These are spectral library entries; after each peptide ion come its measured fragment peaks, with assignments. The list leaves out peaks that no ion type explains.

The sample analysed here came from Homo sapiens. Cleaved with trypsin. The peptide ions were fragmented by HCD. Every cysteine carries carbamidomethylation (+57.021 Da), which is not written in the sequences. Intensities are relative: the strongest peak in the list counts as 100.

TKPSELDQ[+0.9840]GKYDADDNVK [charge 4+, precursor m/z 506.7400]
129.102 100 y1-H2O
130.086 10 y1-NH3
136.075 6 immonium Y
147.112 15 y1
157.096 7 internal PS-CO
167.081 8 internal PS-H2O
185.091 12 internal PS
186.123 25 internal GK
212.138 11 b2-H2O
217.081 10 internal SE
230.149 17 b2
245.076 6 internal DQ[+0.9840]
246.180 15 y2
296.123 16 internal PSE-H2O
314.133 24 internal PSE
360.223 12 y3
427.219 7 internal PSEL
442.228 6 internal KPSE
470.224 8 b9-H2O++
475.249 20 y4
525.266 8 b5-H2O
526.251 6 b5-NH3
534.252 5 y9++
542.243 19 internal PSELD
543.276 20 b5
562.762 20 y10++
590.276 16 y5
618.279 23 y11-H2O++
627.283 11 y11++
661.312 20 y6
675.791 5 y12-H2O++
676.288 7 y12-NH3++
684.796 25 y12++
776.341 20 y7
939.402 33 y8
Est. probability: 99%

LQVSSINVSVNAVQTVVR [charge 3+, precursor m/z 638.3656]
158.093 14 y1-NH3
159.113 20 internal VS-CO
175.119 50 y1
186.123 12 internal NV-CO
187.108 14 internal VS
214.119 20 internal NV
225.124 30 b2-NH3
228.134 14 internal QV
242.150 99 b2
257.161 11 y2-NH3
274.187 22 y2
283.141 17 internal NVS-H2O
285.156 15 internal VNA
301.151 11 internal NVS
341.218 24 b3
373.256 19 y3
410.240 11 b4-H2O
474.304 53 y4
497.273 15 b5-H2O
584.355 15 y5-H2O
602.363 100 y5
701.431 82 y6
742.411 19 b7
772.470 31 y7
869.488 13 y8-NH3
886.511 74 y8
985.578 19 y9
1072.611 26 y10
Est. probability: 99%

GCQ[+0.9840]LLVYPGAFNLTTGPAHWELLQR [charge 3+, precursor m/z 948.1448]
120.080 23 immonium F
129.065 27 internal GA
136.075 49 immonium Y
155.081 35 internal PG
175.118 42 y1
199.180 24 internal LL-CO
226.117 46 internal PGA
227.174 31 internal LL
242.148 25 internal LQ
290.079 32 internal CQ[+0.9840]
347.100 100 b3
373.185 26 internal PGAF
416.258 29 y3
432.190 30 a4
460.184 80 b4
529.344 34 y4
573.264 34 b5
600.312 26 internal PGAFNL
658.388 34 y5
672.334 22 b6
844.464 42 y6
1004.520 26 y18++
1005.020 38 y18++ isotope
1149.614 27 y9
1206.630 38 y10
1307.679 40 y11
1408.729 58 y12
Est. probability: 99%